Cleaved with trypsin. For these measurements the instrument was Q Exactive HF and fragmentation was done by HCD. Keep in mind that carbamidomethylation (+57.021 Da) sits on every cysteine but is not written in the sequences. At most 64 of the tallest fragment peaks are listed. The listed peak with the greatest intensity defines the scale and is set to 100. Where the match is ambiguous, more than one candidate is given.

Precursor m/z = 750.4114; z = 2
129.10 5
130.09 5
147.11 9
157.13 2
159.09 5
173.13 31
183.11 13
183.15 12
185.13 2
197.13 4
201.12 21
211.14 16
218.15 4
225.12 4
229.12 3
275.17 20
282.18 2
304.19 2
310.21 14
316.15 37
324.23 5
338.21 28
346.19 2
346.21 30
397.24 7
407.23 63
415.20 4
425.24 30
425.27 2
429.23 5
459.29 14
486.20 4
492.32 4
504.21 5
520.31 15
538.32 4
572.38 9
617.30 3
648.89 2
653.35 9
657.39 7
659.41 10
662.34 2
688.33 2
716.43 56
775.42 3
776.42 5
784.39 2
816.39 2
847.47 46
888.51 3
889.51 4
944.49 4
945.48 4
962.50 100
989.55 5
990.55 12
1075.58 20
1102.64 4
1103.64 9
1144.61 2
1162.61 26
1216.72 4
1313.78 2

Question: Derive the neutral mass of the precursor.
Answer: Applying (m/z − 1.00728) × 2 yields 1498.808 Da.

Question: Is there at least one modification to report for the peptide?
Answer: Yes, specifically cyclisation to pyroglutamate on the N-terminus.

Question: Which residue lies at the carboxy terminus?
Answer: K, that is, lysine.

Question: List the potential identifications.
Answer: (-17.03)-QLISLDMGSLIAGAK
Confidence: 99%

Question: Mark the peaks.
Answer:
ion	m/z
y10	962.50
b4-18	407.23
y8	716.43
y9	847.47
int(SLD)	316.15
y4	346.21
b4	425.24
b3	338.21
y12	1162.61
y2-17	201.12
y11	1075.58
y3	275.17
b5-18	520.31
a3	310.21
y5	459.29
y7	659.41
y6	572.38
y1	147.11
b6	653.35
a4	397.24
int(ISLD)	429.23
y1-17	130.09
y1-18	129.10
b2	225.12
b5	538.32
y2	218.15
a2	197.13
y10-18	944.49
int(LD)	229.12
int(IA-28)	157.13
int(IA)	185.13
b7	784.39

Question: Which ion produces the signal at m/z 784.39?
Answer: The ion at m/z 784.39 is b7, corresponding to the first 7 residues (QLISLDM), charge 1+.

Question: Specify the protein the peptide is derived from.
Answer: Chaperone protein ClpB 1 (clpB1, P74459), residues 238 to 252.

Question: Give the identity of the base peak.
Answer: m/z 962.50 is labelled y10, which refers to the last 10 residues (DMGSLIAGAK), charge 1+.

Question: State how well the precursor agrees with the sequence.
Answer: Calculated m/z: 750.4105; error: +1.2 ppm.